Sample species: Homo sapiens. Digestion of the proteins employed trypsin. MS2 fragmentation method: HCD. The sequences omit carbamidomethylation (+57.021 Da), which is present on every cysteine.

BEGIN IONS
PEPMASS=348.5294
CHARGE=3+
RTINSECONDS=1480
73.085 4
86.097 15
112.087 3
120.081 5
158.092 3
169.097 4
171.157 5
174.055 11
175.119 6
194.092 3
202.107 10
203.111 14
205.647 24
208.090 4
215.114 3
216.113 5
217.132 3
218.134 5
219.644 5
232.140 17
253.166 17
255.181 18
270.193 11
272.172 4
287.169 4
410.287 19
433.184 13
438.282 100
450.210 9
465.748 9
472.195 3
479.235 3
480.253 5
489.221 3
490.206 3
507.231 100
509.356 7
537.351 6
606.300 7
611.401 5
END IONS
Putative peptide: IRPAVGW[Dioxidation]GR (probable, 90%)
Modifications: dioxidation on W7; Monoisotopic mass: 1042.5672 Da; Mass error: -0.8 ppm; Intensity explained: 73%; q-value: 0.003; Protein: Lysyl oxidase homolog 3 (LOXL3, P58215); Measured neutral mass: 1042.566 Da
Ion assignments: 86.097 = immonium L/I, 112.087 = immonium R-NH3, 158.092 = y1-NH3, 169.097 = PA internal, 175.119 = y1, 215.114 = y2-NH3, 219.644 = b4^2, 232.140 = y2, 253.166 = b2-NH3, 270.193 = b2, 410.287 = a4, 433.184 = y3-NH3, 438.282 = b4, 450.210 = y3, 465.748 = y8^2, 489.221 = y4-H2O, 490.206 = y4-NH3, 507.231 = y4, 509.356 = a5, 537.351 = b5, 606.300 = y5